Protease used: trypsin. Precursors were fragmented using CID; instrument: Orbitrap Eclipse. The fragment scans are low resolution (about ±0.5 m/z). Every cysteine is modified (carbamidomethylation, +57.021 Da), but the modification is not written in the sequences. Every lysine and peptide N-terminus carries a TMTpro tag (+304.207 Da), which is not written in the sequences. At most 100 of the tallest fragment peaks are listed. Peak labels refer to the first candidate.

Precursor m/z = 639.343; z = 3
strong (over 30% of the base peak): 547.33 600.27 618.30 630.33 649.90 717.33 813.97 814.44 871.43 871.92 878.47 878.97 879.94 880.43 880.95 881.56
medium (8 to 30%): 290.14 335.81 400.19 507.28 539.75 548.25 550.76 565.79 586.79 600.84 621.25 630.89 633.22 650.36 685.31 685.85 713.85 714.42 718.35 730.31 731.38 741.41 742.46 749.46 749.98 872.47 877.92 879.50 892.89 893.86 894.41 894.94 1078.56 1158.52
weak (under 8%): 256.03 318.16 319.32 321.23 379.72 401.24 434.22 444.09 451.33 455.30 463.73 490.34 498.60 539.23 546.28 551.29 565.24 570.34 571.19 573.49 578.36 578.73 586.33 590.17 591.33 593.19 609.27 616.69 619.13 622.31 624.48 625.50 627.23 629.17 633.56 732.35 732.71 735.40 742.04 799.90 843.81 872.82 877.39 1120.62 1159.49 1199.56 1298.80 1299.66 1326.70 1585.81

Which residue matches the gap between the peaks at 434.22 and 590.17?
Observed difference: 155.95. Matching residue: arginine (R). Residue mass: 156.10.

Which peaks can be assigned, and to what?
290.14 is y2, 490.34 is y4, 547.33 is y5, 618.30 is y6, 717.33 is y7, 1158.52 is y12, 1326.70 is y14, 742.04 is y15^2+, 434.22 is b1, 590.17 is b2, 379.72 is b4^2+, 463.73 is b6^2+, 507.28 is b7^2+, 550.76 is b8^2+, 1199.56 is b9, 600.27 is b9^2+, 1298.80 is b10, 649.90 is b10^2+, 685.31 is b11^2+, 713.85 is b12^2+, 749.46 is b13^2+, 813.97 is b14^2+, 871.43 is b15^2+, 548.25 is y5 isotope, 619.13 is y6 isotope, 718.35 is y7 isotope, 1159.49 is y12 isotope

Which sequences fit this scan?
ERPAPASSVVAGAEDR
Assignment confidence: 99%
Other candidates: nothing close